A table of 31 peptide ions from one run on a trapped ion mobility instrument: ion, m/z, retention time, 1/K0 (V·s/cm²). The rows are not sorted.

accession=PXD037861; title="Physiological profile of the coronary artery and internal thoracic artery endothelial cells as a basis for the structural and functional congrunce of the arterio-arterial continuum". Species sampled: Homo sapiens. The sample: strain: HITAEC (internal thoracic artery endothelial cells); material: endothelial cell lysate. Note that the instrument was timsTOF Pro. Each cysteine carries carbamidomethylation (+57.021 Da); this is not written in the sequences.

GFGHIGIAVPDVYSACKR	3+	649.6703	25.2	0.988
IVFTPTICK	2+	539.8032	21.2	0.871
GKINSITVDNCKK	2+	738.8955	7.9	1.028
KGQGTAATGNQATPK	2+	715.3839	6.8	1.025
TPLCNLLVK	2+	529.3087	23.5	0.873
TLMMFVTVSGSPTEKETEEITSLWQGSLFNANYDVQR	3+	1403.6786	46.3	1.239
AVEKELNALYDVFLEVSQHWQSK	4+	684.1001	46.7	0.897
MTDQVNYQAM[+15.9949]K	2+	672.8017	10.0	0.961
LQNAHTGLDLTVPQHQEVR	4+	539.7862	17.1	0.868
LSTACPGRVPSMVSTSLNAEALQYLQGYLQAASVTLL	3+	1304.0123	47.1	1.252
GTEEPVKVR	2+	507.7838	7.4	0.882
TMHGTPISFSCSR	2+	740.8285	15.3	1.018
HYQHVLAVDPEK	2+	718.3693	10.9	1.017
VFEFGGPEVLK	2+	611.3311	28.0	0.945
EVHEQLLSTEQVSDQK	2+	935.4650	14.6	1.126
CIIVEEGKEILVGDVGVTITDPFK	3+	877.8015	38.5	1.131
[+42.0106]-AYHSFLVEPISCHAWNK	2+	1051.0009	29.9	1.230
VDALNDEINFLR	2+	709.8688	30.5	1.004
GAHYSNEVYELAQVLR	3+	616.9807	31.5	0.904
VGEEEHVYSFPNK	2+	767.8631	14.8	1.053
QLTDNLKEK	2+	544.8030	8.8	0.911
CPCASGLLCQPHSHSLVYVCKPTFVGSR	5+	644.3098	23.5	0.972
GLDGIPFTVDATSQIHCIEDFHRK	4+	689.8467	31.4	0.974
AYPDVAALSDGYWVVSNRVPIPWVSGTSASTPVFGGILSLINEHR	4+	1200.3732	46.8	1.191
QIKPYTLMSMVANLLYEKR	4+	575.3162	44.5	0.898
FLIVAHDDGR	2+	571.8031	14.9	0.939
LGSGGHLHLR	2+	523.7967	8.4	0.912
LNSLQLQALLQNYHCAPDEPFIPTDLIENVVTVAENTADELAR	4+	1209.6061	47.4	1.181
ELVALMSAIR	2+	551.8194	30.3	0.870
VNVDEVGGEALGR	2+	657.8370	18.0	0.980
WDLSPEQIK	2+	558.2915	23.0	0.875